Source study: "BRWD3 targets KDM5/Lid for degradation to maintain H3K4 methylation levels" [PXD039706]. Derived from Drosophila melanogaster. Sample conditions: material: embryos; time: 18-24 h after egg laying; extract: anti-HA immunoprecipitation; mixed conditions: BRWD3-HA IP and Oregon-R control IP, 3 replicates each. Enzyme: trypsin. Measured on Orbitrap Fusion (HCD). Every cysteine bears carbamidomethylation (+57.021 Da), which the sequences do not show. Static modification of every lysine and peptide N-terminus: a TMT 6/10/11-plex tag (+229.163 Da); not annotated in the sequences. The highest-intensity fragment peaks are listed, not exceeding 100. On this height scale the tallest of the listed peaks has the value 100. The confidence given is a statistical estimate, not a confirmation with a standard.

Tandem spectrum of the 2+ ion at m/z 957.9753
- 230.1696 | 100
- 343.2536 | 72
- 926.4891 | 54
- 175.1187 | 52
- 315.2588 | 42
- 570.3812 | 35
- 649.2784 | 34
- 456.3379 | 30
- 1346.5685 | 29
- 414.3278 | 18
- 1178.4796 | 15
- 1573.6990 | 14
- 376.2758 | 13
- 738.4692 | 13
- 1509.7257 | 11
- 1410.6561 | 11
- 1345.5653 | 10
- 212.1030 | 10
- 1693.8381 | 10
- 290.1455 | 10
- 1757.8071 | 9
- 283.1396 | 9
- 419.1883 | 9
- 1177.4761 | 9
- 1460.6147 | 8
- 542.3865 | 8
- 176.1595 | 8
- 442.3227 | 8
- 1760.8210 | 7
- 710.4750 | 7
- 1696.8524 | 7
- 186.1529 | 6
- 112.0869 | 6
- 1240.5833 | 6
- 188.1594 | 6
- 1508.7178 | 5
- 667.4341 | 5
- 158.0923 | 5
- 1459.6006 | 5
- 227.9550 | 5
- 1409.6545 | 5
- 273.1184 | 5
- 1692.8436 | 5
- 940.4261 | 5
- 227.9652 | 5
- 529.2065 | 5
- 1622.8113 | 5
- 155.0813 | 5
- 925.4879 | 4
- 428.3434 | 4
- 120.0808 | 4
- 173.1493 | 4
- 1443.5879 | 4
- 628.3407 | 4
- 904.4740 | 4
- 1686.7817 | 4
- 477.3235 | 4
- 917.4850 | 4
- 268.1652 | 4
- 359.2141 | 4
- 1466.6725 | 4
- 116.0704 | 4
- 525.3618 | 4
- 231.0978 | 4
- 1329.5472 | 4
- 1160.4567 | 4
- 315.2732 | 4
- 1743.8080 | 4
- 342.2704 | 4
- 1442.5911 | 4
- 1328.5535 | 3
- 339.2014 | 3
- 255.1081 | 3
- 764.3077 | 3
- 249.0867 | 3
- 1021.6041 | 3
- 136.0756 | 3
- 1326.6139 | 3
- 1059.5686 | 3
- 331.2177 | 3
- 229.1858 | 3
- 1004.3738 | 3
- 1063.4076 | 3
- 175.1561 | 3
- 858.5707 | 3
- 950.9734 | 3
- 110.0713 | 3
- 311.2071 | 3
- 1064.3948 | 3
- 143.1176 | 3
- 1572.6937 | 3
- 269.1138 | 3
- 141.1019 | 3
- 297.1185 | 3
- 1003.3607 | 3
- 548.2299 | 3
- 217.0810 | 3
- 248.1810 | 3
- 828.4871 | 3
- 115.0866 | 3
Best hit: LLNPAPNAMDTEEDR - very strong
PTMs: only the fixed ones; Intensity explained: 54%; Cleavages seen: 11 of 14; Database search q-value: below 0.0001; From protein: Ubiquitin carboxyl-terminal hydrolase (Uch-L5, Q9XZ61); Residues: 237-251; Protein's organism: Drosophila melanogaster; Precursor neutral mass: 1913.936 Da; Stretches of unproven order: P6-M9
Assignments:
m/z 112.09: immonium R-NH3
m/z 158.09: y1-NH3
m/z 175.12: y1
m/z 230.17: cleaved tag
m/z 273.12: y2-NH3
m/z 283.14: internal NPA
m/z 290.15: y2
m/z 315.26: a1
m/z 343.25: b1
m/z 419.19: y3
m/z 428.34: a2
m/z 456.34: b2
m/z 529.21: internal PNAMD
m/z 542.39: a3
m/z 548.23: y4
m/z 570.38: b3
m/z 649.28: y5
m/z 667.43: b4
m/z 710.48: a5
m/z 738.47: b5
m/z 764.31: y6
m/z 1063.41: y9-NH3
m/z 1160.46: y10-NH3
m/z 1177.48: y10
m/z 1345.57: y12
m/z 1442.59: y13-NH3
m/z 1443.59: y13-NH3 isotope
m/z 1459.60: y13
m/z 1460.61: y13 isotope
m/z 1572.69: y14